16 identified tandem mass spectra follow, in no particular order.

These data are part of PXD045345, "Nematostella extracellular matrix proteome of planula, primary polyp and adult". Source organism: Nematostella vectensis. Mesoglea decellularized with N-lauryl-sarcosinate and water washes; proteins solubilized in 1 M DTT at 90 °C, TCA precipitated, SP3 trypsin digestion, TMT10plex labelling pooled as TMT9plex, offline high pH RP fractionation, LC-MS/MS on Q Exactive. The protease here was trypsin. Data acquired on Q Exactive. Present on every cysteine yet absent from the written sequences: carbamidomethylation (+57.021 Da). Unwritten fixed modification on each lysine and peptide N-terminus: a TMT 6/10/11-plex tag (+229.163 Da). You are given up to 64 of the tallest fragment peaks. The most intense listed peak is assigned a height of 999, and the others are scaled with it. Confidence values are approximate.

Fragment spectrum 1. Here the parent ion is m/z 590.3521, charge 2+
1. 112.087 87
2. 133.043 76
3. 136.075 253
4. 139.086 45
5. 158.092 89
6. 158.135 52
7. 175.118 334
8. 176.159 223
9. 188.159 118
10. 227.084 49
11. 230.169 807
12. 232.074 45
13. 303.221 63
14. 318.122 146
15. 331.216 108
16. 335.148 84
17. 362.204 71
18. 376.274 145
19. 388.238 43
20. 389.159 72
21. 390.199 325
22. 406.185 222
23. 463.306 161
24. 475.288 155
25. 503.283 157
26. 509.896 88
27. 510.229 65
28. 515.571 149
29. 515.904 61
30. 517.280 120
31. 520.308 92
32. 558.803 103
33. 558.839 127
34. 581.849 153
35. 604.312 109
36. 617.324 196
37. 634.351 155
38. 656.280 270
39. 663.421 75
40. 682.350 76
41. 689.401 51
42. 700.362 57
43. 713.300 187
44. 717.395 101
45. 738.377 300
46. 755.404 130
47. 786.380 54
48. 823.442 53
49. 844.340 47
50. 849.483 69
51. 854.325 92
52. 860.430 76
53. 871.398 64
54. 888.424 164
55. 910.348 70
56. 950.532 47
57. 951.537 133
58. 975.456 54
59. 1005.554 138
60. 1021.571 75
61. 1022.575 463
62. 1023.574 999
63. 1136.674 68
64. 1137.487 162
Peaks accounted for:
230.169	whole tag
463.306	y2
376.274	y1
517.280	b3
604.312	b4
331.216	b1
717.395	b5
663.421	y4
849.483	y6
303.221	a1
689.401	a5
388.238	b2
Leading candidate: TGESISK
Confidence in the match: strong, 90%

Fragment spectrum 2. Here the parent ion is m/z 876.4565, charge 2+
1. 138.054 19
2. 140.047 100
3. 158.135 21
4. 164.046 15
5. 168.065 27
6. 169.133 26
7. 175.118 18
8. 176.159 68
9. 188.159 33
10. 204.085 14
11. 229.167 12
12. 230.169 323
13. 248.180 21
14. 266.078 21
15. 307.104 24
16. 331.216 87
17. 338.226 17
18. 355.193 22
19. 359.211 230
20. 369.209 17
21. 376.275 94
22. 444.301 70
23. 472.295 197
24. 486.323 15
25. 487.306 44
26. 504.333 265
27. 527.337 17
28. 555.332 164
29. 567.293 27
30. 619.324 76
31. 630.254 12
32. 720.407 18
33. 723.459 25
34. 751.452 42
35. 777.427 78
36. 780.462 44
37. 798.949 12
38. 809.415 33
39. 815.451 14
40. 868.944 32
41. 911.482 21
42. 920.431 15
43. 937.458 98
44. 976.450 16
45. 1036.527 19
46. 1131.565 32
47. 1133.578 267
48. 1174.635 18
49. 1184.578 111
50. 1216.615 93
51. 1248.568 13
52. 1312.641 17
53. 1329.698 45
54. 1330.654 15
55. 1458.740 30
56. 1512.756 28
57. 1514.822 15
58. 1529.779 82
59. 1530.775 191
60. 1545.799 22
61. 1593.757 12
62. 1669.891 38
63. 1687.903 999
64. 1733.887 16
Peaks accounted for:
230.169	whole tag
1133.578	y8
504.333	y2
359.211	b1
472.295	b2
555.332	b3-CH4SO
1184.578	b9-CH4SO
937.458	y6
376.275	y1
1216.615	y9-CH4SO
331.216	a1
777.427	y5
444.301	a2
1329.698	y10-CH4SO
487.306	y2-NH3
751.452	b5-CH4SO
567.293	y8^2+
911.482	b6-CH4SO
1036.527	y7
720.407	y4
1312.641	b10-CH4SO
920.431	y6-NH3
486.323	y2-H2O
815.451	b5
1248.568	b9
630.254	int. PVCGTD
Leading candidate: ELM[Oxidation]PVCGTDQK
Confidence in the match: very strong, 99%

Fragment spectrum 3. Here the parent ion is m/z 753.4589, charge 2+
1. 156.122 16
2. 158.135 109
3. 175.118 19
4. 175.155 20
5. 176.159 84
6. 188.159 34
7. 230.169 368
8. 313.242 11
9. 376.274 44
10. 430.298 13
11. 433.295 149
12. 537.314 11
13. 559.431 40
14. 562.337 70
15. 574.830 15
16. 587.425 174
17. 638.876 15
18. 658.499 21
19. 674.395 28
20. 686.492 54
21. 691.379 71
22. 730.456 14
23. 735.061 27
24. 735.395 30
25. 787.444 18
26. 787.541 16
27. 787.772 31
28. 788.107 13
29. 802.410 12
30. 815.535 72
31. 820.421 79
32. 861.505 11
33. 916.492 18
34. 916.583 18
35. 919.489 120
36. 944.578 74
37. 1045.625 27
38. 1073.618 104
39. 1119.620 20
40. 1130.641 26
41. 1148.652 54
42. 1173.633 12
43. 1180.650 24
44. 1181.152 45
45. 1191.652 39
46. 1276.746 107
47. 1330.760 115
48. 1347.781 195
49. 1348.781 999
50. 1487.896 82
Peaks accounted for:
230.169	whole tag
587.425	b1
433.295	y2
919.489	y6
1073.618	b5
820.421	y5
944.578	b4
815.535	b3
691.379	y4
562.337	y3
686.492	b2
376.274	y1
559.431	a1
1045.625	a5
1130.641	b6
658.499	a2
916.583	a4
787.541	a3
802.410	y5-H2O
537.314	b5^2+
Leading candidate: KVEEEGK
Confidence in the match: very strong, 99%

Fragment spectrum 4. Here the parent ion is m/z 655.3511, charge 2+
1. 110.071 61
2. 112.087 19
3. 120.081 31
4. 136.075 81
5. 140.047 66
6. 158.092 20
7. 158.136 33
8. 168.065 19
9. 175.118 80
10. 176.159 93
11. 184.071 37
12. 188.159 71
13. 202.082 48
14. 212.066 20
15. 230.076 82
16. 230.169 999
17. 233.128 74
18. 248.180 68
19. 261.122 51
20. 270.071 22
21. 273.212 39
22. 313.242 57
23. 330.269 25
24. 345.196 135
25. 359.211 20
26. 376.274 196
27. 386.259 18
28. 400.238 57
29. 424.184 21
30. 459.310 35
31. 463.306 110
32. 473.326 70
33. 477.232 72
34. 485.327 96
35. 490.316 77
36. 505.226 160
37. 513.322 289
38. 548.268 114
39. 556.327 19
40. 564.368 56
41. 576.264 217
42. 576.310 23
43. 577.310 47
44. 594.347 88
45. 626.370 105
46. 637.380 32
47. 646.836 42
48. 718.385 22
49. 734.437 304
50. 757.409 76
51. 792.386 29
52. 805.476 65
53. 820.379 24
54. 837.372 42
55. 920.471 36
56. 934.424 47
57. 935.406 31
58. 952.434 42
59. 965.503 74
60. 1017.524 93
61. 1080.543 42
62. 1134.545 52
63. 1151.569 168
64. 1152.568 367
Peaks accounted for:
230.169	whole tag
734.437	y4
576.264	b3
376.274	y1
505.226	b2
345.196	b1
548.268	a3
490.316	y2
965.503	y6
477.232	a2
805.476	y5
934.424	b6
646.836	precursor-NH3^2+
637.380	y3
120.081	Imm-F
792.386	a5
820.379	b5
359.211	y4-NH3^2+
Leading candidate: DCAPFNK
Confidence in the match: very strong, 99%

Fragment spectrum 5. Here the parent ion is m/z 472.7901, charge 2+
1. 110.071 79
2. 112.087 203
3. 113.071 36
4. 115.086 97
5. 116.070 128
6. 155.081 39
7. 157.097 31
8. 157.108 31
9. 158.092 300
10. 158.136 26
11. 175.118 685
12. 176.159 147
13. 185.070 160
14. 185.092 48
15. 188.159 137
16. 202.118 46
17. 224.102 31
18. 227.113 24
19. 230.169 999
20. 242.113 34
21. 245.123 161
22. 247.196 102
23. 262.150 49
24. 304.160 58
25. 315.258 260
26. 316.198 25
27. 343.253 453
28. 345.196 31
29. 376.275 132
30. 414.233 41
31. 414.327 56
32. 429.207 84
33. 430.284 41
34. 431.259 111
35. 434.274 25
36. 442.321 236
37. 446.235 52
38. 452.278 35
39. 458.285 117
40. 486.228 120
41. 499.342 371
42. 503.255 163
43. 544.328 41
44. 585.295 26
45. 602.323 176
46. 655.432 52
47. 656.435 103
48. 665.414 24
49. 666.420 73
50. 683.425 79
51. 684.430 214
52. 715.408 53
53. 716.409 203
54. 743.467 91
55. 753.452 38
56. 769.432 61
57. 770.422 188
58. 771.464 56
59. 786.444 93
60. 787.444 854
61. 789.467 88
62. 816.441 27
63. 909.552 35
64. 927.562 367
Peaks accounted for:
230.169	whole tag
175.118	y1
343.253	b1
499.342	b3
158.092	y1-NH3
315.258	a1
442.321	b2
112.087	Imm-R-NH3
602.323	y6
503.255	y5
245.123	y2-NH3
486.228	y5-NH3
429.207	y4-NH3
683.425	b5
414.327	a2
655.432	a5
446.235	y4
262.150	y2
242.113	int. GPS
157.108	y1-H2O
224.102	int. GPS-H2O
585.295	y6-NH3
665.414	b5-H2O
Leading candidate: LVGPSSR
Confidence in the match: strong, 95%

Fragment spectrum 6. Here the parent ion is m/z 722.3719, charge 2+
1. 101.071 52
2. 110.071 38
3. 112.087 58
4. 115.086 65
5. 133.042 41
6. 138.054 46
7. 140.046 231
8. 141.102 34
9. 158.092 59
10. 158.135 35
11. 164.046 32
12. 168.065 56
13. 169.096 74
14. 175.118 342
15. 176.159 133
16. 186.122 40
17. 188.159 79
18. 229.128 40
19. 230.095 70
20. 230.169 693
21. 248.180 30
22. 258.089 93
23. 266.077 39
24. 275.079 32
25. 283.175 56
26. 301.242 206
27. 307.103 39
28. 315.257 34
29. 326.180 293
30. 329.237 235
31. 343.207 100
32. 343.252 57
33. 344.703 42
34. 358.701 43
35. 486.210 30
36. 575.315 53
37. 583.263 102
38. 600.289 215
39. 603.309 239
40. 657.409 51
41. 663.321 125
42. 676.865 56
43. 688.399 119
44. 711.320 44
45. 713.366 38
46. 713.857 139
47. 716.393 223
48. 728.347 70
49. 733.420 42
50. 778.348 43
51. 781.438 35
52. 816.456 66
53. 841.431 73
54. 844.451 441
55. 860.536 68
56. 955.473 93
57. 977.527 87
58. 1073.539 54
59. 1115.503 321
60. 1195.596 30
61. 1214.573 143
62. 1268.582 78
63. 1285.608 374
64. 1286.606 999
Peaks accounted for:
230.169	whole tag
844.451	b5
175.118	y1
1115.503	y9
326.180	y3-NH3
603.309	b3
329.237	b1
716.393	b4
600.289	y5
301.242	a1
713.857	precursor-NH3^2+
688.399	a4
583.263	y5-NH3
343.207	y3
955.473	y8
258.089	int. PC
169.096	int. PA
841.431	y7
728.347	y6
230.095	int. PC-CO
816.456	a5
158.092	y1-NH3
112.087	Imm-R-NH3
575.315	a3
101.071	Imm-Q
711.320	y6-NH3
133.042	Imm-C(cam)
229.128	y2-NH3
713.366	precursor-H2O^2+
141.102	int. PA-CO
275.079	int. CN
486.210	y4-NH3
Leading candidate: VCNIQPCPAR
Confidence in the match: very strong, 99%

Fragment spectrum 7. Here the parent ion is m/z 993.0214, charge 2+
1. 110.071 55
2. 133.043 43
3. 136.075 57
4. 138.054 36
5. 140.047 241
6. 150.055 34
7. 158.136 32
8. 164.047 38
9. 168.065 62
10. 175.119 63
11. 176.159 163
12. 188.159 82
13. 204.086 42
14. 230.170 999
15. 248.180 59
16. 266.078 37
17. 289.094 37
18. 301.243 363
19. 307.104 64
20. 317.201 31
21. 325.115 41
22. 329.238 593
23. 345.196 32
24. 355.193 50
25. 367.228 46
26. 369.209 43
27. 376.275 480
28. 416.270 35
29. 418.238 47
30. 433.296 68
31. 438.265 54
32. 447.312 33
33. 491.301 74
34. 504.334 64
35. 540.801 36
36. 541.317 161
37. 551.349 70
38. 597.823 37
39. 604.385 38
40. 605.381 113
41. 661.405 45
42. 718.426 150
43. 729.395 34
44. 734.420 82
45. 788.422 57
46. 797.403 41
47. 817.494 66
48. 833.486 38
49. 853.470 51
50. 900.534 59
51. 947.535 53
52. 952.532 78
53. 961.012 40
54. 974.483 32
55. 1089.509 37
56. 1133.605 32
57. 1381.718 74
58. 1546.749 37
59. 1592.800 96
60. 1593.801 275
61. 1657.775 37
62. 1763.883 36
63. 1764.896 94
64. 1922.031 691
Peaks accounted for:
230.170	whole tag
329.238	b1
376.275	y1
301.243	a1
541.317	b3
718.426	y5
1592.800	y13-CH4SO
491.301	y2
817.494	y6
900.534	y7-CH4SO
136.075	Imm-Y
661.405	y4
961.012	precursor-CH4SO^2+
604.385	y3
729.395	b5
Leading candidate: VPDSTYEM[Oxidation]VGGLDK
Confidence in the match: very strong, 99%

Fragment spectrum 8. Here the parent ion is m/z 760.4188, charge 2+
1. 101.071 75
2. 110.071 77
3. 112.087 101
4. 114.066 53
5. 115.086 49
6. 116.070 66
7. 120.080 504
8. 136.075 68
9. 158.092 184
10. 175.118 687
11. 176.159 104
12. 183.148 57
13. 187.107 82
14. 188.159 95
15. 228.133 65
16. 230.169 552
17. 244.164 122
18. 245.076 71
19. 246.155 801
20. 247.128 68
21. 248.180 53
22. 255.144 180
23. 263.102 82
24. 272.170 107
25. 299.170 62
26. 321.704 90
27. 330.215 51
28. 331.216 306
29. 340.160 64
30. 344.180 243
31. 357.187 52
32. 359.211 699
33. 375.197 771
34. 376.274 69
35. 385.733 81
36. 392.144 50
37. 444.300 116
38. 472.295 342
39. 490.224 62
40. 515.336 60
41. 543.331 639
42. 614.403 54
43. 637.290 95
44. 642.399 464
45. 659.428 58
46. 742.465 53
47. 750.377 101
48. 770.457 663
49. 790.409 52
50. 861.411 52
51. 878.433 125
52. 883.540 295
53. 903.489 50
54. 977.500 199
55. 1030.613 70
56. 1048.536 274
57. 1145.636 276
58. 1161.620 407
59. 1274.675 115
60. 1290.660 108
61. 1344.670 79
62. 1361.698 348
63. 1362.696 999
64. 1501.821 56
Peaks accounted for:
246.155	y2
375.197	y3
359.211	b1
175.118	y1
770.457	b5
543.331	b3
230.169	whole tag
120.080	Imm-F
642.399	b4
1161.620	y10
472.295	b2
331.216	a1
883.540	b6
1145.636	b8
1048.536	y9
977.500	y8
158.092	y1-NH3
878.433	y7
444.300	a2
1274.675	b9
112.087	Imm-R-NH3
750.377	y6
637.290	y5
263.102	int. FD
101.071	Imm-Q
245.076	int. DE
1030.613	b7
228.133	int. VQ
490.224	y4
299.170	int. AVQ
515.336	a3
614.403	a4
742.465	a5
357.187	y3-H2O
861.411	y7-NH3
392.144	int. FDE
Leading candidate: ELAVQIFDEAR
Confidence in the match: very strong, 99%

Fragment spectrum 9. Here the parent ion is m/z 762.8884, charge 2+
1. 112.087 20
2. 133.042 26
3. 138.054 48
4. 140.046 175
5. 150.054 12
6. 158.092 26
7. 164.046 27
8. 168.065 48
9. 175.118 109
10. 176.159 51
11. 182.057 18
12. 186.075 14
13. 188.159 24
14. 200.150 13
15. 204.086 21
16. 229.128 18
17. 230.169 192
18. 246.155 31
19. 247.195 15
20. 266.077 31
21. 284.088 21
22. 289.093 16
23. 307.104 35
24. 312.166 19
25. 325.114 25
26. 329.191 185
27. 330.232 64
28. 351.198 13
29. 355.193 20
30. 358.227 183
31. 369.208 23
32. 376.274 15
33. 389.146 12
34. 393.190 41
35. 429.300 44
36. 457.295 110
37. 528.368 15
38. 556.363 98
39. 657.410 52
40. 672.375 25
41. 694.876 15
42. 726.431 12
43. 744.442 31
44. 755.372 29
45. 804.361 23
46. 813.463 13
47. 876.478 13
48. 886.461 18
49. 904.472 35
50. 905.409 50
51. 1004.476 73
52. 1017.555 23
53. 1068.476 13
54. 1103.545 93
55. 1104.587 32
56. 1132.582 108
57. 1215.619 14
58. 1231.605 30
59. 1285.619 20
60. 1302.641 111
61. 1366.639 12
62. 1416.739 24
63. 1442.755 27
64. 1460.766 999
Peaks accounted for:
230.169	whole tag
329.191	y3-CH4SO
358.227	b1
457.295	b2
175.118	y1
1132.582	b8
556.363	b3
1103.545	y10-CH4SO
1004.476	y9-CH4SO
330.232	a1
657.410	b4
905.409	y8-CH4SO
429.300	a2
393.190	y3
904.472	b6
1104.587	a8
246.155	y2
744.442	b5
133.042	Imm-C(cam)
158.092	y1-NH3
804.361	y7-CH4SO
1017.555	b7
112.087	Imm-R-NH3
229.128	y2-NH3
886.461	b6-H2O
528.368	a3
1215.619	b9-CH4SO
876.478	a6
1068.476	y9
389.146	int. CLD
726.431	b5-H2O
Leading candidate: QVVTSCLDM[Oxidation]AR
Confidence in the match: very strong, 99%

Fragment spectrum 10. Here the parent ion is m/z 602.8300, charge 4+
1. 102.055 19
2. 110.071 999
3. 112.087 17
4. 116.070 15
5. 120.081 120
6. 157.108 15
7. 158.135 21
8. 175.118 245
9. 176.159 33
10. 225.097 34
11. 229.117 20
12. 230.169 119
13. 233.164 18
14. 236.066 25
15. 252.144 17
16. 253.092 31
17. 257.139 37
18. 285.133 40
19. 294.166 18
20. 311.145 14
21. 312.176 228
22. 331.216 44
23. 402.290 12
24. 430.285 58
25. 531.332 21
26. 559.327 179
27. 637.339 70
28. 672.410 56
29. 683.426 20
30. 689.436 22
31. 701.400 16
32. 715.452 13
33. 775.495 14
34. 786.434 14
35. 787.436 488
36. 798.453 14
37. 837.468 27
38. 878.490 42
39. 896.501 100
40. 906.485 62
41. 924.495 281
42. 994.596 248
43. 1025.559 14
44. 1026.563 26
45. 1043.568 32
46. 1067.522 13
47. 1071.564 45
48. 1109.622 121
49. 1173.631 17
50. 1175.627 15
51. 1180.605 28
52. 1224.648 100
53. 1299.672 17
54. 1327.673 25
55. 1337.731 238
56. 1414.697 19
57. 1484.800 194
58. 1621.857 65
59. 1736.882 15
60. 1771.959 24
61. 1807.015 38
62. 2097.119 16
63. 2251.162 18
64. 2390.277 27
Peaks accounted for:
110.071	Imm-H
787.436	b5
924.495	b6
994.596	y6
175.118	y1
1337.731	y9
312.176	y2
1484.800	y10
559.327	b3
1109.622	y7
120.081	Imm-F
230.169	whole tag
896.501	a6
1224.648	y8
637.339	y5
1621.857	y11
906.485	b6-H2O
430.285	b2
672.410	b4
1071.564	b7
331.216	b1
285.133	int. HF
257.139	int. HF-CO
225.097	int. DH-CO
1043.568	a7
253.092	int. DH
1771.959	b11
531.332	a3
229.117	int. VE
683.426	int. KPVE
1414.697	b10
102.055	Imm-E
294.166	y2-H2O
112.087	Imm-R-NH3
1299.672	b9
2097.119	b14
701.400	int. LDDK
157.108	y1-H2O
1736.882	y12
402.290	a2
Leading candidate: TVELDHFLDDKPVEHR
Confidence in the match: very strong, 99%

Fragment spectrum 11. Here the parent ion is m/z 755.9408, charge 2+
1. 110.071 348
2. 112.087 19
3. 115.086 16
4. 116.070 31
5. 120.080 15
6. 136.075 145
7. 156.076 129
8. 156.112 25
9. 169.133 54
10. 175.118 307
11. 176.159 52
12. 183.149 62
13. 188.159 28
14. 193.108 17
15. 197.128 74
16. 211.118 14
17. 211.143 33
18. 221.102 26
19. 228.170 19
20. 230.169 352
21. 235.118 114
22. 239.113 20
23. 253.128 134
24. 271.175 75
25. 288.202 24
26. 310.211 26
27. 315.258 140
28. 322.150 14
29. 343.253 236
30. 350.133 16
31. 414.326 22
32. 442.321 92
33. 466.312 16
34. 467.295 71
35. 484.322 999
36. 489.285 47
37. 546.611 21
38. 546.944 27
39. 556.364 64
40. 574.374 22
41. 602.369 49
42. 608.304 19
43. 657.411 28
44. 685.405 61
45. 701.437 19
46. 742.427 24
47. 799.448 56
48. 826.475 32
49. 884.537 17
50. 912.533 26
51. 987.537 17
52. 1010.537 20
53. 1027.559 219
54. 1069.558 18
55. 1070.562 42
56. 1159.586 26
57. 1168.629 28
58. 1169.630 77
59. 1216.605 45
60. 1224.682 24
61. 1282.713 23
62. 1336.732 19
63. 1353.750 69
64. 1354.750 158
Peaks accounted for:
484.322	y4
230.169	whole tag
175.118	y1
343.253	b1
1027.559	b8
315.258	a1
442.321	b2
271.175	y2-NH3
197.128	int. PV
467.295	y4-NH3
556.364	b3
685.405	b4
799.448	b6
169.133	int. PV-CO
826.475	y8
1168.629	y11
657.411	a4
912.533	b7
310.211	int. PVL
742.427	b5
288.202	y2
414.326	a2
1010.537	b8-NH3
112.087	Imm-R-NH3
1069.558	y10
884.537	a7
466.312	y4-H2O
Leading candidate: IVNEGGIDPVLR
Confidence in the match: very strong, 99%

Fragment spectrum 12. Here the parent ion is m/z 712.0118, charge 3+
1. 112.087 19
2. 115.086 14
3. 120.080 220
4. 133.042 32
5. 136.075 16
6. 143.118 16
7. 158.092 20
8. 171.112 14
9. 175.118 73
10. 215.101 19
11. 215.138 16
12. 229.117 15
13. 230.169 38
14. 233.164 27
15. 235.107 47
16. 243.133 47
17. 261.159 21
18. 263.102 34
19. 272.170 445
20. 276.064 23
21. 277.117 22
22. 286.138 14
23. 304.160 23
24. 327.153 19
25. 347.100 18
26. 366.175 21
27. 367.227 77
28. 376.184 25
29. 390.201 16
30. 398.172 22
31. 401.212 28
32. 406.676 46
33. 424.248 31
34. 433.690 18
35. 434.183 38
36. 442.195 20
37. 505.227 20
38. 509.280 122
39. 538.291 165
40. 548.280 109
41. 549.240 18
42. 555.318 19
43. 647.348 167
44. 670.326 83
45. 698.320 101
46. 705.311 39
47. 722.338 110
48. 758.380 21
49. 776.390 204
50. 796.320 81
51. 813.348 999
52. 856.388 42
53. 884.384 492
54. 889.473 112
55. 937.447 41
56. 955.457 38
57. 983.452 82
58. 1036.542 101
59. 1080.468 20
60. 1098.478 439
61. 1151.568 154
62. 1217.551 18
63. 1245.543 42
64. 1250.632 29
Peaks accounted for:
813.348	b5
884.384	b6
272.170	y2
1098.478	b8
120.080	Imm-F
776.390	y6
647.348	y5
538.291	b3
1151.568	y9
889.473	y7
548.280	y4
1036.542	y8
698.320	b4
670.326	a4
983.452	b7
796.320	b5-NH3
367.227	b1
175.118	y1
243.133	int. LE
235.107	int. DF-CO
1245.543	b9
856.388	a6
230.169	whole tag
434.183	b6-NH3^2+
955.457	a7
263.102	int. DF
133.042	Imm-C(cam)
424.248	b2
1250.632	y10
401.212	y3
233.164	int. FL-CO
376.184	int. DFL
276.064	int. CD
277.117	int. FE
398.172	b5-H2O^2+
261.159	int. FL
758.380	y6-H2O
158.092	y1-NH3
505.227	int. DFLE
1080.468	b8-H2O
112.087	Imm-R-NH3
215.101	int. VD
347.100	int. CDA
433.690	b6-H2O^2+
1217.551	a9
143.118	int. AV-CO
390.201	int. FLE
215.138	int. LE-CO
229.117	int. EV
171.112	int. AV
286.138	int. DAV
Leading candidate: HGNCDAVDFLEVFEPR
Confidence in the match: very strong, 99%

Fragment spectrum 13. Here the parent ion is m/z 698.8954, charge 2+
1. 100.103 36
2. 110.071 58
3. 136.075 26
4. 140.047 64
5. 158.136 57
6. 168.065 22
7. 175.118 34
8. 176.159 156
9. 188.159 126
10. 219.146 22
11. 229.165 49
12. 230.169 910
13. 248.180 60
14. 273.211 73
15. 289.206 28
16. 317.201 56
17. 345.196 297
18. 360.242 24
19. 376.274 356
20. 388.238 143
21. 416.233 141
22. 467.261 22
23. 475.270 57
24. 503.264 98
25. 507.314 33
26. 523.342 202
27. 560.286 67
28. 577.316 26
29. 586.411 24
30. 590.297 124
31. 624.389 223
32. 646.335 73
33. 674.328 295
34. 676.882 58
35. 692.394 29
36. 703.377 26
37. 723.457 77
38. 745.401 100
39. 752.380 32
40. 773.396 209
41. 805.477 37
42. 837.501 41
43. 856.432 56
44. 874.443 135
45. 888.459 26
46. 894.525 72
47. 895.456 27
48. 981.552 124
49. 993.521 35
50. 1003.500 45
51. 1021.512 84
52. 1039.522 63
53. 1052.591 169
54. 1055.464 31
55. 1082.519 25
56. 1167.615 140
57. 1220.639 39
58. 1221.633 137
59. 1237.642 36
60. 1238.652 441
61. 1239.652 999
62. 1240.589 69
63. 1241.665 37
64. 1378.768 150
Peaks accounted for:
230.169	whole tag
376.274	y1
345.196	b1
674.328	b5
624.389	y3
773.396	b6
523.342	y2
1052.591	y8
388.238	a2
416.233	b2
874.443	b7
981.552	y7
745.401	a6
503.264	b3
1021.512	b8
723.457	y4
646.335	a5
894.525	y6
560.286	b4
475.270	a3
317.201	a1
856.432	b7-H2O
1003.500	b8-H2O
837.501	y5
993.521	a8
Leading candidate: DASGNVTFK
Confidence in the match: very strong, 99%

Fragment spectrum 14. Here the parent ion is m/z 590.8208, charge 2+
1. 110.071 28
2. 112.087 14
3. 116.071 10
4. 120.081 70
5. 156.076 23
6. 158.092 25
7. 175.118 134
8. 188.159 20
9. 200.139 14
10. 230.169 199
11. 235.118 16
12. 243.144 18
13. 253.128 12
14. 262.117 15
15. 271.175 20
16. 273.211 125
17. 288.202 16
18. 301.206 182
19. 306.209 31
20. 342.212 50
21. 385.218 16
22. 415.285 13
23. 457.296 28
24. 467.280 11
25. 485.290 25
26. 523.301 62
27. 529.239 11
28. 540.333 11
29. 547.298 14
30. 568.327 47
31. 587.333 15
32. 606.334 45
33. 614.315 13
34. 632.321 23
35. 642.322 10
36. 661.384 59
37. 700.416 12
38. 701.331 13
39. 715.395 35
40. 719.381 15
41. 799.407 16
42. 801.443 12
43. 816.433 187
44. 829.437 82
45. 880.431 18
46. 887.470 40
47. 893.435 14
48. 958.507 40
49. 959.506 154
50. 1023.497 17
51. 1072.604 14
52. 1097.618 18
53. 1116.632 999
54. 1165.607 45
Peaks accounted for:
230.169	whole tag
816.433	y7-CH4SO
301.206	b1
175.118	y1
273.211	a1
829.437	b6-CH4SO
120.081	Imm-F
568.327	b4-CH4SO
715.395	b5-CH4SO
457.296	a3
485.290	b3
158.092	y1-NH3
632.321	b4
271.175	y2-NH3
880.431	y7
385.218	y3-NH3
288.202	y2
719.381	y6-CH4SO
112.087	Imm-R-NH3
893.435	b6
614.315	b4-H2O
467.280	b3-H2O
Leading candidate: APSM[Oxidation]FNIR
Confidence in the match: very strong, 99%

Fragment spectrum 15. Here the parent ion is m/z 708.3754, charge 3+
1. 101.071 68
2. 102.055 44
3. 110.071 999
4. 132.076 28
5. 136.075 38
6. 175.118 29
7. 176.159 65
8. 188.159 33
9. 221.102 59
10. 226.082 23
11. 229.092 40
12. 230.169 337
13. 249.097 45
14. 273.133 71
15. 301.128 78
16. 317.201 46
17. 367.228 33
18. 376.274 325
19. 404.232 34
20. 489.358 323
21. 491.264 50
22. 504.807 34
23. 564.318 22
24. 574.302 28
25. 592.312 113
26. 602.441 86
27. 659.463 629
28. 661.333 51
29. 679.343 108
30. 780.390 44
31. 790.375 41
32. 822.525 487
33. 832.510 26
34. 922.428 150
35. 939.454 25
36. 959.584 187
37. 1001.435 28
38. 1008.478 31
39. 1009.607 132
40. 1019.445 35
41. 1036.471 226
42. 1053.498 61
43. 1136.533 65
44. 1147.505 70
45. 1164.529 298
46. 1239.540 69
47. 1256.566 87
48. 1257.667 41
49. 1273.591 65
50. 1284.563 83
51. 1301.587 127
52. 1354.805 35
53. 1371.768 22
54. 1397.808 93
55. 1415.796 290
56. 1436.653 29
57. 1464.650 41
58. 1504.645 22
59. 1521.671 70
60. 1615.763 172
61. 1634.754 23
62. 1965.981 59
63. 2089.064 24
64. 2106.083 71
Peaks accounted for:
110.071	Imm-H
659.463	y4
822.525	y5
230.169	whole tag
376.274	y1
489.358	y2
1164.529	b9
1036.471	b8
959.584	y6
922.428	b7
1301.587	b10
592.312	b4
679.343	b5
602.441	y3
1284.563	b10-NH3
301.128	int. HY
273.133	int. HY-CO
1521.671	b12
1147.505	b9-NH3
101.071	Imm-Q
1136.533	a9
1273.591	a10
661.333	b5-H2O
491.264	b3
317.201	b1
102.055	Imm-E
1464.650	b11
790.375	b6-H2O
229.092	int. NN
136.075	Imm-Y
1019.445	b8-NH3
404.232	b2
1008.478	a8
1436.653	a11
574.302	b4-H2O
1634.754	b13
1504.645	b12-NH3
564.318	a4
Leading candidate: SSSTSENNQHYGILK
Confidence in the match: very strong, 99%

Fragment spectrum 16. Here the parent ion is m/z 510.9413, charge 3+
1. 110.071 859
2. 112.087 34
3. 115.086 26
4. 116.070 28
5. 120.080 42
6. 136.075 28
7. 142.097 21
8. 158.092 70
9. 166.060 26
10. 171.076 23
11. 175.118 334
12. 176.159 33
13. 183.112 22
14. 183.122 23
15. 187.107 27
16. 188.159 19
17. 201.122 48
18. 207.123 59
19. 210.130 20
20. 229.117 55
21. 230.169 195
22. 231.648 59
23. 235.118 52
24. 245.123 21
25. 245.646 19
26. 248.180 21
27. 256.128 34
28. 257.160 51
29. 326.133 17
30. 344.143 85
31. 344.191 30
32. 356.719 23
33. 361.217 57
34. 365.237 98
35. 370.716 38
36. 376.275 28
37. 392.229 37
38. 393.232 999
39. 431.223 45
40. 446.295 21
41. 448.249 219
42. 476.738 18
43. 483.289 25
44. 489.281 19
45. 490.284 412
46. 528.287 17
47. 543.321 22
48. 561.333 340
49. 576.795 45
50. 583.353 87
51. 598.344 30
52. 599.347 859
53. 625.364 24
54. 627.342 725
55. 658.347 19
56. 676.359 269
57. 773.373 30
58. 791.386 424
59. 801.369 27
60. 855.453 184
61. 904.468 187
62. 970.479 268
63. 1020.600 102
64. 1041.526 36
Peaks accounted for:
393.232	b1
110.071	Imm-H
599.347	a3
627.342	b3
791.386	y7
490.284	b2
561.333	y5
175.118	y1
676.359	y6
970.479	b6
448.249	y4
230.169	whole tag
904.468	y8
855.453	b5
365.237	a1
344.143	int. LDD
158.092	y1-NH3
207.123	int. PH-CO
361.217	y3
229.117	int. LD
235.118	int. PH
257.160	y2-NH3
201.122	int. LS
576.795	b8-H2O^2+
431.223	y4-NH3
370.716	b4^2+
1041.526	y9
112.087	Imm-R-NH3
344.191	y3-NH3
773.373	y7-H2O
136.075	Imm-Y
187.107	int. SV
543.321	y5-H2O
183.112	int. LS-H2O
658.347	y6-H2O
476.738	b6-H2O^2+
Leading candidate: YPHLDDLSSVR
Confidence in the match: very strong, 99%